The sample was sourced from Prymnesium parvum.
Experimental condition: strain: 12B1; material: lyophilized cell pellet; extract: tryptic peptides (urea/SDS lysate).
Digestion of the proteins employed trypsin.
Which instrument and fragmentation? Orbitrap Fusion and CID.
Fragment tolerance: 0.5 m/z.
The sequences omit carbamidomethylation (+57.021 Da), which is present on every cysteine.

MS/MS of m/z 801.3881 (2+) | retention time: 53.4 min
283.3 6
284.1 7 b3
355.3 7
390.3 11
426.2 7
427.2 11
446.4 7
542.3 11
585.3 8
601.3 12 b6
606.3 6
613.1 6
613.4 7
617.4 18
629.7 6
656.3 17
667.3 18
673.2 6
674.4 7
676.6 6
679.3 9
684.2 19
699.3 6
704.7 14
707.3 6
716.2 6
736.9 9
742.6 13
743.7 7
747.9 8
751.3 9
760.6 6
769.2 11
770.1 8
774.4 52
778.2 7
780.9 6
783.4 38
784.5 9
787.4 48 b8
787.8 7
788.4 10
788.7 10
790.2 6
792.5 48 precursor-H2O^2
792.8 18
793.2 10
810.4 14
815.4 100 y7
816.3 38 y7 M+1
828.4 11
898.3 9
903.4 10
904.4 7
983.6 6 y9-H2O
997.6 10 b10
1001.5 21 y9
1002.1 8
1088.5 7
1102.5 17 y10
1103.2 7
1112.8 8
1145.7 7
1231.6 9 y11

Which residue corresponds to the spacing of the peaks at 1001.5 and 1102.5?
The gap equals 101.0 and corresponds to threonine (T), which has a residue mass of 101.0.

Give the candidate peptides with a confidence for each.
AVISETGEPLDNNSR (confidence 99%)

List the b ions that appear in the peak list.
b3, b6, b8 and b10.

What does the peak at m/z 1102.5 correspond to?
At m/z 1102.5 the ion is y10, which denotes the last 10 residues (TGEPLDNNSR), charge 1+.

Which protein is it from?
HECT domain-containing protein (AB1Y20_009458, A0AB34K0S1), residues 123 to 137.

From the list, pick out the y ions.
y7, y9, y10 and y11.